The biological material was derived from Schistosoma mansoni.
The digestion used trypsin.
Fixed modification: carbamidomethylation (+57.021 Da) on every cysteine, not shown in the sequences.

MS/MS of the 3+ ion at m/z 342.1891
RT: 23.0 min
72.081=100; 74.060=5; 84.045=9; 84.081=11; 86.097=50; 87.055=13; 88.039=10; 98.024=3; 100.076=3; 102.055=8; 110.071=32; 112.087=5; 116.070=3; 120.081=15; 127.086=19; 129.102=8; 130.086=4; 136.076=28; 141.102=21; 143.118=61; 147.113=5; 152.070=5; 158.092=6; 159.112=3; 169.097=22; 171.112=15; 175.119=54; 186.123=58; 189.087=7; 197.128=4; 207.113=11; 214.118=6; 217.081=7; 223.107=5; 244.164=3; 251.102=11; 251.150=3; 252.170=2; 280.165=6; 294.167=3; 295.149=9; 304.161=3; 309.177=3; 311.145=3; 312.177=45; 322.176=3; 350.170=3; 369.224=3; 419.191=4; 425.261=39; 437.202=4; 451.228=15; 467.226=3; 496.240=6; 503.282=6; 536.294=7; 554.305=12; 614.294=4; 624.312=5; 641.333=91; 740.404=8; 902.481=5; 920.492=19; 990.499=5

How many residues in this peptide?
Residues: 9.

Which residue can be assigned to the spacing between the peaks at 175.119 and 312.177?
The spacing comes out at 137.058. That corresponds to histidine (H), residue mass 137.059.

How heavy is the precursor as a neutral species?
Using (m/z − 1.00728) × 3, the mass is 1023.545 Da.

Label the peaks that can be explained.
y1 +R: 175.119
y2 +H: 312.177
y3 +I: 425.261
y4 +E: 554.305
y5 +S: 641.333
y6 +V: 740.404
b2 +NV: 214.118
y1-NH3: 158.092
y2-H2O: 294.167
y2-NH3: 295.149
y4-H2O: 536.294
y5-NH3: 624.312
a1: 87.055
a2: 186.123
internal VA-CO: 143.118
internal VA: 171.112
internal SE-CO: 189.087
internal SE: 217.081
internal IH: 251.150
internal SEIH: 467.226
Imm-V: 72.081
Imm-E-H2O: 84.045
Imm-L/I: 86.097
Imm-E: 102.055
Imm-H: 110.071
Imm-R-NH3: 112.087

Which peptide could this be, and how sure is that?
{"NVAVSEIHR": "99%"}

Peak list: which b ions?
b2.